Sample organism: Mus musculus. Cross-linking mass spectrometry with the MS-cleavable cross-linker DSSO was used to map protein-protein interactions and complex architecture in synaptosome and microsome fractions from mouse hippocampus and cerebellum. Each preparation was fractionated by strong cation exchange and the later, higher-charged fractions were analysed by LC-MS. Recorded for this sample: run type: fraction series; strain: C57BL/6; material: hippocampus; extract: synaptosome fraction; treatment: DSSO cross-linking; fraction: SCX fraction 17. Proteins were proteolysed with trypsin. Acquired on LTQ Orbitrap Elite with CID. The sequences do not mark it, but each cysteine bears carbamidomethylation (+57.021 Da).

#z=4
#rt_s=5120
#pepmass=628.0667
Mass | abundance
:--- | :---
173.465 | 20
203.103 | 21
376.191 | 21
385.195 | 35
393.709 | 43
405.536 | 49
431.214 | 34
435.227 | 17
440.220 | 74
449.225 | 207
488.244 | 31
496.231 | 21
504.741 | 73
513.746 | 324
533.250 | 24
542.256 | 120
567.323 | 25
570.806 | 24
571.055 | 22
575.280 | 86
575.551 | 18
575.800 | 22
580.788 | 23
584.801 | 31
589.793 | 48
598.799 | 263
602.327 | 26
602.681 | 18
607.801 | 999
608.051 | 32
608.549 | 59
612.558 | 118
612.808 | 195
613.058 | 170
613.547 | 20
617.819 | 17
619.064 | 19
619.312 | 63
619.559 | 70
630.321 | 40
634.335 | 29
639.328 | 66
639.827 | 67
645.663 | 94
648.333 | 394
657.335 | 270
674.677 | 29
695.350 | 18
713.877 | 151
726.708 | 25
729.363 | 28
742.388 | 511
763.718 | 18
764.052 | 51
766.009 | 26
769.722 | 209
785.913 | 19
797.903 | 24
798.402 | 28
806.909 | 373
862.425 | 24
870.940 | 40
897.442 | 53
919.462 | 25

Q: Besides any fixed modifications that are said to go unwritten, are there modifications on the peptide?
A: None to report.

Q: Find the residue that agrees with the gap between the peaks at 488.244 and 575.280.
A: Observed difference: 87.036. Matching residue: serine (S). Residue mass: 87.032.

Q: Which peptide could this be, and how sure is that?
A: TTERSPPQEGLVPSSALCISHSR
Confidence: high

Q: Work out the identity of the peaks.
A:
b2 203.103
b7-H2O 2+ 376.191
b7 2+ 385.195
y11 3+ 405.536
b8-H2O 2+ 440.220
b8 2+ 449.225
b4 488.244
b9-H2O 2+ 504.741
b9 2+ 513.746
b10-H2O 2+ 533.250
b10 2+ 542.256
b5 575.280
b11-H2O 2+ 589.793
b11 2+ 598.799
y11 2+ 607.801
b12-H2O 2+ 639.328
b12-H2O 2+ isotope 639.827
y18 3+ 645.663
b12 2+ 648.333
y12 2+ 657.335
y19 3+ 674.677
y13 2+ 713.877
y20 3+ 726.708
y14 2+ 742.388
y21 3+ 769.722
y15-H2O 2+ 797.903
y15-NH3 2+ 798.402
y15 2+ 806.909
y16-NH3 2+ 862.425
y16 2+ 870.940
b8 897.442
y17 2+ 919.462